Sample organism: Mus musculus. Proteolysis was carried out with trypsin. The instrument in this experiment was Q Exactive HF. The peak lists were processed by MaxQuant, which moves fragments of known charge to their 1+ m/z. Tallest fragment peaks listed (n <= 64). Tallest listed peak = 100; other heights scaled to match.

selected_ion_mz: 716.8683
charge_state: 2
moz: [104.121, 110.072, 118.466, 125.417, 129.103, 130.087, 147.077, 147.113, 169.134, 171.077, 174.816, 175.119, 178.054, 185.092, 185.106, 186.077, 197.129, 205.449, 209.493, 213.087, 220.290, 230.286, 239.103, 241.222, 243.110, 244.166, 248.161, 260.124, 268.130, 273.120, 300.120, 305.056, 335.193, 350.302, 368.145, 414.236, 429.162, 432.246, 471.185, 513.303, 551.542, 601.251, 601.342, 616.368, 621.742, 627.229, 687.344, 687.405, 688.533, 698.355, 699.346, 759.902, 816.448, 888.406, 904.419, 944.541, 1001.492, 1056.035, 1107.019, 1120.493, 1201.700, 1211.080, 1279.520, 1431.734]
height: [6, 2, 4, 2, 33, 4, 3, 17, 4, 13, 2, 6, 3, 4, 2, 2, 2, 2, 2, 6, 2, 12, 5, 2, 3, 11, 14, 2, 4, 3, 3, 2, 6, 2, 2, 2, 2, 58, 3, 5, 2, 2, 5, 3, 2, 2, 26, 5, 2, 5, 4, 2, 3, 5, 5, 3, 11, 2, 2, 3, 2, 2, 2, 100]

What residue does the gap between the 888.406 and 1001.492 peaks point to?
Gap 113.086: leucine or isoleucine (L/I), residue mass 113.084.

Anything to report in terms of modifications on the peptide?
No, none.

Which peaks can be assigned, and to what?
147.113: y1 +K, 248.161: y2 +T, 335.193: y3 +S, 432.246: y4 +P, 616.368: y6 +AL, 687.405: y7 +A, 816.448: y8 +E, 944.541: y9 +K, 273.120: b3 +TGN, 888.406: b9, 1001.492: b10 +L, 129.103: y1-H2O, 130.087: y1-NH3, 414.236: y4-H2O, 471.185: b5-H2O

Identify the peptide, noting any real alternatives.
TGNSEKEAALPSTK (prob. 0.99)

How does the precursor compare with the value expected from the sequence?
The computed m/z is 716.8675; the error is therefore +1.1 ppm.